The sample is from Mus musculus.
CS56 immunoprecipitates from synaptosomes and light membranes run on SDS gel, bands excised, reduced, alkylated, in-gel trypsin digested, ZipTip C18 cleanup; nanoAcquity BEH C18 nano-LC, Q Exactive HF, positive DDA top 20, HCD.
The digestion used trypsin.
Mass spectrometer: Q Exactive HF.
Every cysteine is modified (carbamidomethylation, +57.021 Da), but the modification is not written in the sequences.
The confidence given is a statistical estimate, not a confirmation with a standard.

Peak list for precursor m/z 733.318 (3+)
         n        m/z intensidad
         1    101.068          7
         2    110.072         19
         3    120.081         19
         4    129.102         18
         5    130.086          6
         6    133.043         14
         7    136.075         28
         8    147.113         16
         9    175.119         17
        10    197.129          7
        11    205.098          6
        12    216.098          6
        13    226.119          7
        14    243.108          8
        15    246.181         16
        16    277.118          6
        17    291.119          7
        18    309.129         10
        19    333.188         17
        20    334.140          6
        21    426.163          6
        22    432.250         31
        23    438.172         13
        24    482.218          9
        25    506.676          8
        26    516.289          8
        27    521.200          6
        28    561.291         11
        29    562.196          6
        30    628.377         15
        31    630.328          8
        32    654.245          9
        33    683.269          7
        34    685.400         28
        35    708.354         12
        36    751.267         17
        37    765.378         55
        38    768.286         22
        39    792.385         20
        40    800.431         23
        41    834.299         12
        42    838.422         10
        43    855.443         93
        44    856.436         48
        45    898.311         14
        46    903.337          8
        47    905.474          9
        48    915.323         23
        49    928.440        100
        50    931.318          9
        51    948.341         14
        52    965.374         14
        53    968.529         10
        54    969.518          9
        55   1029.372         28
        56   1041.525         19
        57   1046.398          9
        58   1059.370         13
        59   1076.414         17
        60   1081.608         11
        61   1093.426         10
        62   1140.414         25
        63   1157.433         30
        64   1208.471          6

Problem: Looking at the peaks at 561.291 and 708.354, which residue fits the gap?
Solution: Gap: 147.063 | Match: phenylalanine (F) | Residue mass: 147.068

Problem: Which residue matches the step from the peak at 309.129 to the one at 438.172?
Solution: The two peaks differ by 129.043; this matches glutamate (E), residue mass 129.043.

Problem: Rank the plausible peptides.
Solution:
* GNHETDNM(+15.99)NQIYGFEGEVK | 0.99

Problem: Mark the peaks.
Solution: 110.072 -> imm H, 120.081 -> imm F, 129.102 -> y1-H2O, 130.086 -> y1-NH3, 136.075 -> imm Y, 147.113 -> y1, 205.098 -> int GF, 243.108 -> int NQ, 246.181 -> y2, 277.118 -> int FE, 291.119 -> b3-H2O, 309.129 -> b3, 334.140 -> int GFE, 432.250 -> y4, 438.172 -> b4, 506.676 -> b9-NH3++, 561.291 -> y5, 654.245 -> b6, 708.354 -> y6, 751.267 -> b7-NH3, 765.378 -> y7, 768.286 -> b7, 898.311 -> b8-NH3, 915.323 -> b8, 928.440 -> y8, 965.374 -> b9-CH4SO, 1029.372 -> b9, 1041.525 -> y9, 1093.426 -> b10-CH4SO, 1140.414 -> b10-NH3, 1157.433 -> b10

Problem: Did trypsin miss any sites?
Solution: The peptide contains none.